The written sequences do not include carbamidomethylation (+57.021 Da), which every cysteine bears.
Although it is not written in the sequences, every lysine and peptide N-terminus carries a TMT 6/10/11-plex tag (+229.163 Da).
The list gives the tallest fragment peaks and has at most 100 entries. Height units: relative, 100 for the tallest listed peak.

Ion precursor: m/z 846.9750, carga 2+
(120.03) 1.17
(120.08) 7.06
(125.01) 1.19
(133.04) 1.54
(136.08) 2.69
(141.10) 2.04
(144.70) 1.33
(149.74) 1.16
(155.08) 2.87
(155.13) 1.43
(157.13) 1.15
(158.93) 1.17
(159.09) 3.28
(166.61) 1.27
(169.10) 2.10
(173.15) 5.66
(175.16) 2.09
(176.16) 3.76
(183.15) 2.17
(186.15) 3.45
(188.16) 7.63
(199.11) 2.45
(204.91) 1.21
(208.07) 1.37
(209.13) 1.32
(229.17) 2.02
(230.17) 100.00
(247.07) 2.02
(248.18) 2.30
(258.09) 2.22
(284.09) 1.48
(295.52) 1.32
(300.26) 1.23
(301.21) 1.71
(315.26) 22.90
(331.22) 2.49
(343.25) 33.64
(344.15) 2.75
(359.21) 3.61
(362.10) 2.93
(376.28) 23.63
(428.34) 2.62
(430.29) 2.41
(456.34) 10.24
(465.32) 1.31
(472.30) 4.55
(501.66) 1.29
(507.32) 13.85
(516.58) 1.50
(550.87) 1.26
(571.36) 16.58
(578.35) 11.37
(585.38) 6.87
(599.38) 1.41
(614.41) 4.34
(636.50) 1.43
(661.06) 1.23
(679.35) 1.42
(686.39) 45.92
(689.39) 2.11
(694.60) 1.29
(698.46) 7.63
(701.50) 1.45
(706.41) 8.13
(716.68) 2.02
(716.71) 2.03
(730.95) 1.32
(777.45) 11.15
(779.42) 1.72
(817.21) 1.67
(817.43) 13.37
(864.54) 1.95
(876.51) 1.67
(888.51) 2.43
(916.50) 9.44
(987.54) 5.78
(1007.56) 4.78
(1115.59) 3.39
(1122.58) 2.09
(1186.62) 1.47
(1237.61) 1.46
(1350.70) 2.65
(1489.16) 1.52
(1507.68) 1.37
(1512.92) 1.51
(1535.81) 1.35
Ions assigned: 376.28 y1 +K; 507.32 y2 +M; 578.35 y3 +A; 706.41 y4 +Q; 777.45 y5 +A; 876.51 y6 +V; 1007.56 y7 +M; 1122.58 y8 +D; 1237.61 y9 +D; 1350.70 y10 +I; 343.25 b1 +L; 456.34 b2 +I; 571.36 b3 +D; 686.39 b4 +D; 817.43 b5 +M; 916.50 b6 +V; 987.54 b7 +A; 1115.59 b8 +Q; 1186.62 b9 +A; 689.39 y4-17; 315.26 a1; 428.34 a2; 888.51 a6; 247.07 internal-DM; 344.15 internal-IDD; 362.10 internal-DDM; 230.17 intact tag
Top candidate: LIDDMVAQAMK
Confidence: secure
Mods: only the fixed ones
Molecular formula: C68[13C]8H131N15[15N]2O21S2
Monoisotopic mass: 1691.9356 Da
Precursor mass error: -0.1 ppm
Bond coverage: 10 of 10
Neutral mass: 1691.935 Da

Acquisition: For digestion, trypsin was used. MS/MS acquired on Q Exactive HF. Fragment peaks have been charge-reduced to 1+ wherever their charge could be determined.